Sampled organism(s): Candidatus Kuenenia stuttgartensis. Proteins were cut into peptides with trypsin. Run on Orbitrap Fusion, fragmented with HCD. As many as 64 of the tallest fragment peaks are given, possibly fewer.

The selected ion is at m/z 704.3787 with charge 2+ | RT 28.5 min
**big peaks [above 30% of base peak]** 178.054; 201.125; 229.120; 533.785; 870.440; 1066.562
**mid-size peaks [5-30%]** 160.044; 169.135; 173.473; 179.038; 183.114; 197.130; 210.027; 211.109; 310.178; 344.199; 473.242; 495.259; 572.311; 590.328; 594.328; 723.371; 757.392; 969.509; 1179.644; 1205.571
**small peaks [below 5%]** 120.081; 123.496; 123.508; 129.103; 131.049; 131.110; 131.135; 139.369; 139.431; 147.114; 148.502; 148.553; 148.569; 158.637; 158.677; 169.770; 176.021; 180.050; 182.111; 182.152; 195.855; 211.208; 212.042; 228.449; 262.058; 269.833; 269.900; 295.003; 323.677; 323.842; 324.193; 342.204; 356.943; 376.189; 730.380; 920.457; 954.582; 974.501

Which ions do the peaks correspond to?
* 147.11 = y1
* 310.18 = y2
* 495.26 = y4
* 594.33 = y5
* 723.37 = y6
* 870.44 = y7
* 969.51 = y8
* 1066.56 = y9
* 533.79 = y9++
* 1179.64 = y10
* 590.33 = y10++
* 229.12 = b2
* 342.20 = b3
* 129.10 = y1-H2O
* 211.11 = b2-H2O
* 324.19 = b3-H2O
* 201.13 = a2
* 169.14 = PV-CO internal
* 197.13 = PV internal
* 344.20 = PVF internal
* 376.19 = VFE internal
* 473.24 = PVFE internal
* 572.31 = PVFEV internal
* 120.08 = imm(F)

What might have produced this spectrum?
EVLPVFEVGQYK, probability 99%

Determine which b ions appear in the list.
b2 and b3.

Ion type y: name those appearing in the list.
y1, y2, y4, y5, y6, y7, y8, y9 and y10.